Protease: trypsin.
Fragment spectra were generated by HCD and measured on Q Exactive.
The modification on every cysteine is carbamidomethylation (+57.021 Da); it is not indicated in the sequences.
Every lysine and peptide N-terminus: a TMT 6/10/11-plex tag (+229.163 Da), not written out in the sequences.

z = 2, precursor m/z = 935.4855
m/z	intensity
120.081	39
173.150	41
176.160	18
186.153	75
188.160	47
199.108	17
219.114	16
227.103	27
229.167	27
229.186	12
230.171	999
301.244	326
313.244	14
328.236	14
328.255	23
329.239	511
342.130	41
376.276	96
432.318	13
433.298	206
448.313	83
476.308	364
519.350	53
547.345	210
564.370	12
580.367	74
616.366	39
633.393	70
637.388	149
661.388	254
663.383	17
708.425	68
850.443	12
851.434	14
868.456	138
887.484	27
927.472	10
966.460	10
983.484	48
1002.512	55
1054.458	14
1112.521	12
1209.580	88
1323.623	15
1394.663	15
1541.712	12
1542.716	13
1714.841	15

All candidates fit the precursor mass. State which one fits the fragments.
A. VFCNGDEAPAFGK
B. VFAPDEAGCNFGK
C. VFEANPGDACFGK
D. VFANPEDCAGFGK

D, i.e. VFANPEDCAGFGK. Matched b and y ion counts: 7 for A, 9 for B, 9 for C and 17 for D.

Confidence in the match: very high, 99%
Explained peaks: 230.171 whole tag, 329.239 b1, 476.308 b2, 301.244 a1, 661.388 b4, 547.345 b3, 433.298 y2, 637.388 y4, 868.456 y6, 376.276 y1, 1209.580 y9, 448.313 a2, 580.367 y3, 633.393 a4, 708.425 y5, 1002.512 b7, 519.350 a3, 983.484 y7, 342.130 internal-PED, 120.081 imm(F), 887.484 b6, 227.103 internal-PE, 199.108 internal-PE-28, 219.114 internal-FA, 1323.623 y10, 1394.663 y11, 851.434 y6-17, 1112.521 y8, 966.460 y7-17